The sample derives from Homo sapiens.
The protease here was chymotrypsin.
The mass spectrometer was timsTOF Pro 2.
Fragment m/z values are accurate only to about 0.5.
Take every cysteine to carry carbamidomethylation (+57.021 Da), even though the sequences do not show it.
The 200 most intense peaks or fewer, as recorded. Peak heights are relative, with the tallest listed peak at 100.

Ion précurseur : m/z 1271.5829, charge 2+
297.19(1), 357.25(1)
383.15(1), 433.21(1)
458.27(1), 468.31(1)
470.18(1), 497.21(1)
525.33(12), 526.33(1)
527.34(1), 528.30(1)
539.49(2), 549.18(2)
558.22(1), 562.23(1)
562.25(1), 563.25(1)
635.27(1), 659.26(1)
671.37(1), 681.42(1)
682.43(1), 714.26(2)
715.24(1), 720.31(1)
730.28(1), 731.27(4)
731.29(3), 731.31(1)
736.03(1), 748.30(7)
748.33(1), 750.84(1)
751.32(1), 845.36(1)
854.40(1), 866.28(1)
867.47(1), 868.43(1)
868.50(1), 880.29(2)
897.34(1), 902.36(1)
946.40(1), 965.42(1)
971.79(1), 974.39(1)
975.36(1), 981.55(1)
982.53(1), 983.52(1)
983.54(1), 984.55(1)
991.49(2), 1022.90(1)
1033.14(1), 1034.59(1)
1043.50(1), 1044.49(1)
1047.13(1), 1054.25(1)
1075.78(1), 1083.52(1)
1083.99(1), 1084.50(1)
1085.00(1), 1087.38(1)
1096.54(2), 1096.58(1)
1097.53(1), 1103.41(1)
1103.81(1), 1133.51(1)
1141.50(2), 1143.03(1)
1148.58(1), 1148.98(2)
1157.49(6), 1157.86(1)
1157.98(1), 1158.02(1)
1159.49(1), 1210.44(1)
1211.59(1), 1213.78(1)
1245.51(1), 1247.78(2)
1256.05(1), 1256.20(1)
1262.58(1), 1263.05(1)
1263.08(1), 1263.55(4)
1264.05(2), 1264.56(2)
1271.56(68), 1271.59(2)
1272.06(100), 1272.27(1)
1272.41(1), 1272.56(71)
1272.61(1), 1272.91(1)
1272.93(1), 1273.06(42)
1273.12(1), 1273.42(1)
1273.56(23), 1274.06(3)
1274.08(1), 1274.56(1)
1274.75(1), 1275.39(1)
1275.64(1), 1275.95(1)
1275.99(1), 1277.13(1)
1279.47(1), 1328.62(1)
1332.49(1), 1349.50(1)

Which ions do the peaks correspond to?
y5 525.33 | b7 748.30 | b20++ 1157.49 | b7-NH3 731.27 | p-NH3++ 1263.55 | y9 1096.54 | y19++ 1083.99 | b4 433.21 | b5 562.23 | b7-H2O 730.28 | y8 981.55 | b8 845.36 | b9 974.39 | b10 1103.41 | y6 681.42 | a9 946.40 | y3 357.25 | y5 M+1 526.33

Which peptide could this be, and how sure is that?
NFNGEGEPEELMVDNWRPAQPL
Certainty: 99%
Other possibilities: none

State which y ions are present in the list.
y3, y5, y6, y8, y9 and y19.

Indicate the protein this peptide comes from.
Carbonic anhydrase 2 (CA2, P00918), residues 229 to 250.

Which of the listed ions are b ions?
b4, b5, b7, b8, b9, b10 and b20.

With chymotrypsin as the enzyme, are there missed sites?
The chain stayed uncut after F2, L11 and W16, which makes 3.